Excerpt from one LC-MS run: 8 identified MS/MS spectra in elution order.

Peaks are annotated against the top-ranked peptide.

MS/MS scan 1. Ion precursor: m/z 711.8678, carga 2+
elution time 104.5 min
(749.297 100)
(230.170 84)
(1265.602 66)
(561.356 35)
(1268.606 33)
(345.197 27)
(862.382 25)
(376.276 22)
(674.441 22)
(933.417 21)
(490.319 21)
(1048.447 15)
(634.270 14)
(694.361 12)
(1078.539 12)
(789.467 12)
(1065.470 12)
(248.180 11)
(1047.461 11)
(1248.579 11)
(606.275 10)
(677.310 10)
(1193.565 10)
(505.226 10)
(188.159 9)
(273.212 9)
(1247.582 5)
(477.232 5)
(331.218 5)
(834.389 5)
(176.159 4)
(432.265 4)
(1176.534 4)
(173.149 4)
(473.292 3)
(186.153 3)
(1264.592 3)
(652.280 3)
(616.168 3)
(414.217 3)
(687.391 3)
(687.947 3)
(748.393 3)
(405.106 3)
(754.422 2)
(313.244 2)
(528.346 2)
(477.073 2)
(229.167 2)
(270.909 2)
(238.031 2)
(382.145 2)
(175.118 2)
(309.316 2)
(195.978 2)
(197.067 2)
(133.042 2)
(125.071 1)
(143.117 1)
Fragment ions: 133.04 -> Imm-C(cam); 230.17 -> cleaved tag; 345.20 -> b1; 376.28 -> y1; 405.11 -> C[Carbamidomethyl]Q[Deamidated]D internal; 473.29 -> y2-NH3; 477.23 -> a2; 490.32 -> y2; 505.23 -> b2; 561.36 -> y3; 606.28 -> a3; 634.27 -> b3; 674.44 -> y4; 749.30 -> b4; 789.47 -> y5; 834.39 -> a5; 862.38 -> b5; 933.42 -> b6; 1047.46 -> b7; 1078.54 -> y7
Putative peptide: [TMT6plex]-DC[Carbamidomethyl]Q[Deamidated]DIANK[TMT6plex] (99%)
Calculated monoisotopic mass: 1421.7226 Da | Observed mass: 1421.721 Da

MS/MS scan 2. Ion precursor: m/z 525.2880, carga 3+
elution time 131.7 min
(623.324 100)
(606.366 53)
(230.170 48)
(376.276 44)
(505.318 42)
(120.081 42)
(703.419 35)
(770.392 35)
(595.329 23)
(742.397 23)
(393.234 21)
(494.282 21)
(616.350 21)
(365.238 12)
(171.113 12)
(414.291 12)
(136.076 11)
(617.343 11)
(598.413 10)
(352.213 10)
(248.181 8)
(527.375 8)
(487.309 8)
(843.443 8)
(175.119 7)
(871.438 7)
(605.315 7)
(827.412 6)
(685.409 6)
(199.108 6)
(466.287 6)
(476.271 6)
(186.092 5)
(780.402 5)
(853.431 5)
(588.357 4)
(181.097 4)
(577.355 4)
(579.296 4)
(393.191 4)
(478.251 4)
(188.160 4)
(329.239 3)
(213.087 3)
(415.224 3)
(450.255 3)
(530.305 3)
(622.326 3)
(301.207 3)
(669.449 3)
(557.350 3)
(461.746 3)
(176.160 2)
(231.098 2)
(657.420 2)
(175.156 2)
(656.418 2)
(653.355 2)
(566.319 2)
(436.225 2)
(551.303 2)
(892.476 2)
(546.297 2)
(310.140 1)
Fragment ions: 120.08 -> Imm-F; 136.08 -> Imm-Y; 171.11 -> TP-CO internal; 181.10 -> TP-H2O internal; 199.11 -> TP internal; 213.09 -> TE-H2O internal; 230.17 -> cleaved tag; 231.10 -> TE internal; 352.21 -> y4^2+; 365.24 -> a1; 376.28 -> y1; 393.23 -> b1; 466.29 -> a2; 476.27 -> y6^2+; 487.31 -> y2-H2O; 494.28 -> b2; 505.32 -> y2; 588.36 -> y3-H2O; 595.33 -> a3; 605.32 -> b3-H2O; 606.37 -> y3; 623.32 -> b3; 685.41 -> y4-H2O; 703.42 -> y4; 742.40 -> a4; 770.39 -> b4; 843.44 -> a5; 853.43 -> b5-H2O; 871.44 -> b5
Putative peptide: [TMT6plex]-YTEFTPTEK[TMT6plex] (99%)
Calculated monoisotopic mass: 1572.8441 Da | Observed mass: 1572.842 Da | Termini: one end was not made by the enzyme

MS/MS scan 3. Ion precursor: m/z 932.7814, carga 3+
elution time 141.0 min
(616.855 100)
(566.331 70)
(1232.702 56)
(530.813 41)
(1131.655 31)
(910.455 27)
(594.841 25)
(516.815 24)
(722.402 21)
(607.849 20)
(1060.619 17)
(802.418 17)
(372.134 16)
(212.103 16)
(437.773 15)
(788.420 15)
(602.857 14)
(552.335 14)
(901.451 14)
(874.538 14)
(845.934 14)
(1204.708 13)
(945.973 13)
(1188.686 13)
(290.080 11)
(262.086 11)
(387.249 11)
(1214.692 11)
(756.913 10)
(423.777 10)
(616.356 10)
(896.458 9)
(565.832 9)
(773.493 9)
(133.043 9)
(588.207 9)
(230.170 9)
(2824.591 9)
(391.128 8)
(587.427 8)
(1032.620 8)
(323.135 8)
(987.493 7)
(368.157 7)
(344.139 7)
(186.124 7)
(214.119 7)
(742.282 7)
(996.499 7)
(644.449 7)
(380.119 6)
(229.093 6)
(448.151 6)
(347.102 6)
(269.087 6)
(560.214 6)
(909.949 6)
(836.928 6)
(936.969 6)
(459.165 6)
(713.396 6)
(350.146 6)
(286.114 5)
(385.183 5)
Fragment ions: 133.04 -> Imm-C(cam); 186.12 -> NV-CO internal; 212.10 -> PN internal; 214.12 -> NV internal; 229.09 -> NN internal; 230.17 -> cleaved tag; 262.09 -> TC[Carbamidomethyl] internal; 286.11 -> GNN internal; 290.08 -> C[Carbamidomethyl]E internal; 347.10 -> C[Carbamidomethyl]EG internal; 372.13 -> PNC[Carbamidomethyl] internal; 385.18 -> GNNV internal; 387.25 -> b3^2+; 391.13 -> TC[Carbamidomethyl]E internal; 437.77 -> b4^2+; 448.15 -> C[Carbamidomethyl]SEA internal; 459.17 -> PNC[Carbamidomethyl]S internal; 530.81 -> b5^2+; 566.33 -> b6^2+; 587.43 -> b1; 588.21 -> PNC[Carbamidomethyl]SE internal; 607.85 -> b7-H2O^2+; 616.86 -> b7^2+; 644.45 -> b2; 713.40 -> b9-H2O^2+; 722.40 -> b9^2+; 773.49 -> b3; 802.42 -> b10^2+; 836.93 -> b11-H2O^2+; 845.93 -> b11^2+; 874.54 -> b4; 901.45 -> b12-H2O^2+; 910.46 -> b12^2+; 936.97 -> b13-H2O^2+; 945.97 -> b13^2+; 987.49 -> b14-H2O^2+; 996.50 -> b14^2+; 1032.62 -> a5; 1060.62 -> b5; 1131.66 -> b6; 1204.71 -> a7; 1214.69 -> b7-H2O; 1232.70 -> b7
Putative peptide: [TMT6plex]-K[TMT6plex]GETWATPNC[Carbamidomethyl]SEATC[Carbamidomethyl]EGNNVI (99%)
Calculated monoisotopic mass: 2795.3260 Da | Observed mass: 2795.322 Da | Termini: one end was not made by the enzyme

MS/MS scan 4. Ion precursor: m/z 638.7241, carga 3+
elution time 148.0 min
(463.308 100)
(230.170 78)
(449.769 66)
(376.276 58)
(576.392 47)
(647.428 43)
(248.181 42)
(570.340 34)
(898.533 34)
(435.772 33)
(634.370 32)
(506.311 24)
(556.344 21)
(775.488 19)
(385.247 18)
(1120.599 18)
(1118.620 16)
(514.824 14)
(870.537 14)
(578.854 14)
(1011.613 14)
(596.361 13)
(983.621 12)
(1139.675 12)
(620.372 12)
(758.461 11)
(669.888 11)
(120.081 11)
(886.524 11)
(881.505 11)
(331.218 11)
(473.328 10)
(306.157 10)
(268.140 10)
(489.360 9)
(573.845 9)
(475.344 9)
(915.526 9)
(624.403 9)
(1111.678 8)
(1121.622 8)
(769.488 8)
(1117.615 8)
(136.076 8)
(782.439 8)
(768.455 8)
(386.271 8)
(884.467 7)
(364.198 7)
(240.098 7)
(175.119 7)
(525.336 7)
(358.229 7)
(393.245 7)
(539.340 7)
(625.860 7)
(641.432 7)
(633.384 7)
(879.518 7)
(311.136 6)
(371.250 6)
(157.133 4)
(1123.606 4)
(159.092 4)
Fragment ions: 230.17 -> cleaved tag; 376.28 -> y1; 385.25 -> b5^2+; 386.27 -> b1; 449.77 -> b6^2+; 463.31 -> y2; 506.31 -> b7^2+; 525.34 -> b3-NH3; 570.34 -> b8^2+; 576.39 -> y3; 624.40 -> b4-NH3; 625.86 -> b9-NH3^2+; 634.37 -> b9^2+; 641.43 -> b4; 647.43 -> y4; 669.89 -> b10^2+; 758.46 -> y5-NH3; 769.49 -> b5; 775.49 -> y5; 870.54 -> a6; 881.51 -> b6-NH3; 886.52 -> y6-NH3; 898.53 -> b6; 983.62 -> a7; 1011.61 -> b7; 1111.68 -> a8; 1139.68 -> b8
Putative peptide: [TMT6plex]-RGVVQELQQAISK[TMT6plex] (99%)
Calculated monoisotopic mass: 1913.1464 Da | Observed mass: 1913.150 Da | Termini: one end was not made by the enzyme

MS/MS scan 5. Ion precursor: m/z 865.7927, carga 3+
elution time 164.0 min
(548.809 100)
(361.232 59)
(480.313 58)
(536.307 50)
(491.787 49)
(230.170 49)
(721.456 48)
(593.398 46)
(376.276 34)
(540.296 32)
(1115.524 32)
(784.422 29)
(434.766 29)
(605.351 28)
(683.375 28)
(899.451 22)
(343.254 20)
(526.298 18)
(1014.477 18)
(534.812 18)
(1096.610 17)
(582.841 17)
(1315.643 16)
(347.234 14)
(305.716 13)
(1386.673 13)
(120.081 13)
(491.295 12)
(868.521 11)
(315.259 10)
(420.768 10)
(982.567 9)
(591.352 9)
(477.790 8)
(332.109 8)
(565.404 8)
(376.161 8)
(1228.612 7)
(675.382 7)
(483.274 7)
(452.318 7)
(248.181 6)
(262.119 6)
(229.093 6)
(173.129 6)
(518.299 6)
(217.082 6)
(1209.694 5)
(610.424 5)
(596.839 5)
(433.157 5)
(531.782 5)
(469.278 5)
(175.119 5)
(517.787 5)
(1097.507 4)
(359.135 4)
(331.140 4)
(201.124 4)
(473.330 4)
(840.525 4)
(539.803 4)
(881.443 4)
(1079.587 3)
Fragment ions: 120.08 -> Imm-F; 173.13 -> SI-CO internal; 201.12 -> SI internal; 217.08 -> TD internal; 229.09 -> NN internal; 230.17 -> cleaved tag; 262.12 -> FN internal; 315.26 -> a1; 332.11 -> TDD internal; 343.25 -> b1; 361.23 -> b4^2+; 376.16 -> FNN internal; 376.28 -> y1; 433.16 -> TDDT internal; 434.77 -> b5^2+; 452.32 -> a2; 480.31 -> b2; 483.27 -> b6-NH3^2+; 491.79 -> b6^2+; 518.30 -> y2-H2O; 536.31 -> y2; 539.80 -> b7-H2O^2+; 540.30 -> b7-NH3^2+; 548.81 -> b7^2+; 565.40 -> a3; 593.40 -> b3; 596.84 -> b8-NH3^2+; 605.35 -> b8^2+; 675.38 -> b10-H2O^2+; 683.38 -> y3; 721.46 -> b4; 784.42 -> y4; 840.53 -> a5; 868.52 -> b5; 881.44 -> y5-H2O; 899.45 -> y5; 982.57 -> b6; 1014.48 -> y6; 1079.59 -> b7-NH3; 1096.61 -> b7; 1097.51 -> y7-H2O; 1115.52 -> y7; 1209.69 -> b8; 1228.61 -> y8; 1315.64 -> y9; 1386.67 -> y10
Putative peptide: [TMT6plex]-IHLQFNNIASITDDTFC[Carbamidomethyl]K[TMT6plex] (99%)
Calculated monoisotopic mass: 2594.3569 Da | Observed mass: 2594.356 Da | Termini: one end was not made by the enzyme

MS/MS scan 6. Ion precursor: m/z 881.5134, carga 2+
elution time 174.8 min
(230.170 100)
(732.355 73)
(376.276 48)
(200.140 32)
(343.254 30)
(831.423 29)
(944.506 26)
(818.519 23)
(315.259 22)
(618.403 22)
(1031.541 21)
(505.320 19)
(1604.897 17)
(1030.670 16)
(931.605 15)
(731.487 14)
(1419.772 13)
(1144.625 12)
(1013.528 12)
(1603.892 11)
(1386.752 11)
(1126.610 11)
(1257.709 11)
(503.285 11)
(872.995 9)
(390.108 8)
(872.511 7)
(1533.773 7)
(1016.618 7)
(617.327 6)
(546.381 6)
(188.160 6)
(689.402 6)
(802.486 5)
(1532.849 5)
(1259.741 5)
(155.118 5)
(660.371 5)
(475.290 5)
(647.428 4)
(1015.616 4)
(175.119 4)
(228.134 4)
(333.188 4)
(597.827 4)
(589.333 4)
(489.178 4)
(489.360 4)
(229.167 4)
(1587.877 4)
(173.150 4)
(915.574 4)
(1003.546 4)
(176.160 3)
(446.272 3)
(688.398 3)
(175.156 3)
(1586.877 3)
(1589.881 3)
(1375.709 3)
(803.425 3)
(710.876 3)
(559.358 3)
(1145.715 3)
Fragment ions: 230.17 -> cleaved tag; 315.26 -> a1; 343.25 -> b1; 376.28 -> y1; 390.11 -> C[Carbamidomethyl]ND internal; 475.29 -> a2; 489.18 -> C[Carbamidomethyl]NDV internal; 503.29 -> b2; 505.32 -> y2; 589.33 -> a3; 617.33 -> b3; 618.40 -> y3; 731.49 -> y4; 732.36 -> b4; 803.43 -> a5; 818.52 -> y5; 831.42 -> b5; 872.51 -> precursor-H2O^2+; 873.00 -> precursor-NH3^2+; 931.61 -> y6; 944.51 -> b6; 1003.55 -> a7; 1013.53 -> b7-H2O; 1030.67 -> y7; 1031.54 -> b7; 1126.61 -> b8-H2O; 1144.63 -> b8; 1257.71 -> b9; 1259.74 -> y9; 1386.75 -> b10; 1419.77 -> y10
Putative peptide: [TMT6plex]-IC[Carbamidomethyl]NDVLSLLEK[TMT6plex] (99%)
Calculated monoisotopic mass: 1761.0112 Da | Observed mass: 1761.012 Da | Termini: one end was not made by the enzyme

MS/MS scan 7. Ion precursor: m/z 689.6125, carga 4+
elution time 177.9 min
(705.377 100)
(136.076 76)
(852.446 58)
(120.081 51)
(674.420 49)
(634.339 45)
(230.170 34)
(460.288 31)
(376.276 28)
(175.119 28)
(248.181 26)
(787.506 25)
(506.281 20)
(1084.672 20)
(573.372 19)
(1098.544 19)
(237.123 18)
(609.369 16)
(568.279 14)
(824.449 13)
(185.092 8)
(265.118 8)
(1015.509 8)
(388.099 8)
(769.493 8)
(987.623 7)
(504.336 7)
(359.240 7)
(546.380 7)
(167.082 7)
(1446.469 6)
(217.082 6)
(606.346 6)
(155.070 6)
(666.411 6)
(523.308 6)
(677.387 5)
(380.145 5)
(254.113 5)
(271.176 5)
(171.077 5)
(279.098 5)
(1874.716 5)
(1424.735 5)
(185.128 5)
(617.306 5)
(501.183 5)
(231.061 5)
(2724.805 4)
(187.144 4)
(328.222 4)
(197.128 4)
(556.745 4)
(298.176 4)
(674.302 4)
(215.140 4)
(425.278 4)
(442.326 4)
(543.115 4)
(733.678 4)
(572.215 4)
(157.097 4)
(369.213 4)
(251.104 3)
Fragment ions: 120.08 -> Imm-F; 136.08 -> Imm-Y; 157.10 -> SP-CO internal; 167.08 -> SP-H2O internal; 175.12 -> y1; 185.09 -> SP internal; 185.13 -> AI internal; 187.14 -> LT-CO internal; 197.13 -> LT-H2O internal; 215.14 -> LT internal; 217.08 -> DT internal; 230.17 -> cleaved tag; 237.12 -> YT-CO internal; 251.10 -> YD-CO internal; 265.12 -> YT internal; 271.18 -> y2-NH3; 279.10 -> YD internal; 298.18 -> PSI internal; 328.22 -> ILT internal; 359.24 -> y3; 380.15 -> TYD internal; 460.29 -> y4; 506.28 -> b2; 573.37 -> y5; 606.35 -> a3; 634.34 -> b3; 674.42 -> y6; 705.38 -> b4; 769.49 -> y7-H2O; 787.51 -> y7; 824.45 -> a5; 852.45 -> b5; 987.62 -> y9; 1015.51 -> b6; 1084.67 -> y10; 1098.54 -> b7-H2O
Putative peptide: [TMT6plex]-FEQAFYTYDTSSPSILTLTAIR isolated at M+2 (99%)
Calculated monoisotopic mass: 2752.4163 Da | Observed mass: 2754.421 Da (M+2 peak)

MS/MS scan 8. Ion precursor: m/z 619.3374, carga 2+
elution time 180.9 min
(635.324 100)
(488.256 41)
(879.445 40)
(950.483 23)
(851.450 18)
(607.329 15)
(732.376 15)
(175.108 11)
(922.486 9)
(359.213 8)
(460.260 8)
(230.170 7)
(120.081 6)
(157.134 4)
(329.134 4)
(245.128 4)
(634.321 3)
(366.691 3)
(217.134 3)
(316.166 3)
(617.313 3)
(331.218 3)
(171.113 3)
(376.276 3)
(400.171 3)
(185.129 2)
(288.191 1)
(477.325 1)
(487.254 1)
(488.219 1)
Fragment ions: 120.08 -> Imm-F; 157.13 -> AL-CO internal; 171.11 -> LG internal; 175.11 -> y2; 185.13 -> AL internal; 217.13 -> FP-CO internal; 230.17 -> cleaved tag; 245.13 -> FP internal; 288.19 -> y3; 316.17 -> PFA internal; 331.22 -> a1; 359.21 -> b1; 460.26 -> a2; 488.26 -> b2; 607.33 -> a3; 617.31 -> b3-H2O; 635.32 -> b3; 732.38 -> b4; 851.45 -> a5; 879.45 -> b5; 922.49 -> a6; 950.48 -> b6
Putative peptide: [TMT6plex]-EEFPFALGV (99%)
Calculated monoisotopic mass: 1236.6593 Da | Observed mass: 1236.660 Da | Termini: one end was not made by the enzyme

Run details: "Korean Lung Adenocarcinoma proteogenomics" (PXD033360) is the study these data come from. Species sampled: Homo sapiens. Sample conditions: material: lung tissue; clinical group: never-smoker lung adenocarcinoma without EGFR or ALK alteration; extract: tryptic peptides, high-pH reversed-phase fraction, global proteome; fraction: 13. The protease here was trypsin. The peptide ions were fragmented by HCD; the mass spectrometer was Q Exactive.